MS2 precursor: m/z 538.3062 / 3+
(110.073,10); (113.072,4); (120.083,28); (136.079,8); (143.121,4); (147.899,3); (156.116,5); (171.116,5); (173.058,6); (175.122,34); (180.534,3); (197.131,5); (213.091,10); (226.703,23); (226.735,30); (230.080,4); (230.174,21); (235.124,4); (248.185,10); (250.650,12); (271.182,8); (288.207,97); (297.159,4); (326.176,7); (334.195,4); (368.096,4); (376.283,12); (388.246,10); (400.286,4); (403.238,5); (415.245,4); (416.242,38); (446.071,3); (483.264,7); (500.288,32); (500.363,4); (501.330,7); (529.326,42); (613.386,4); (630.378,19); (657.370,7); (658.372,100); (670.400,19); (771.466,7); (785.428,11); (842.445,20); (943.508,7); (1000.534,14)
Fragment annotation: internal IG-28 143.121, internal IG 171.116, internal GD 173.058, y1 175.122, internal PD 213.091, internal GDG 230.080, whole tag 230.174, y4^2 250.650, y2-17 271.182, y2 288.207, internal LPD 326.176, a2 388.246, y3 403.238, b2 416.242, y4-17 483.264, y4 500.288, a3 501.330, b3 529.326, y5 613.386, a4 630.378, b4 658.372, y6 670.400, b5 771.466, y7 785.428, y8 842.445, b7 943.508, b8 1000.534
Match: [TMT6plex]-GEIEIGDGLPDIR (99%)
PTMs: a TMT 6/10/11-plex tag on the N-terminus; Chemical formula: C67[13C]4H118N17[15N]O24; Precursor mass error: +18.4 ppm; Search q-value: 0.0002

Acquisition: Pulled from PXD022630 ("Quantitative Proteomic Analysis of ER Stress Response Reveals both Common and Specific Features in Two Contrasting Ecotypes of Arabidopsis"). Source organism: Arabidopsis thaliana. Recorded for this sample: material: whole seedlings. The sample was digested using trypsin. The instrument was Q Exactive, and the fragmentation method was HCD.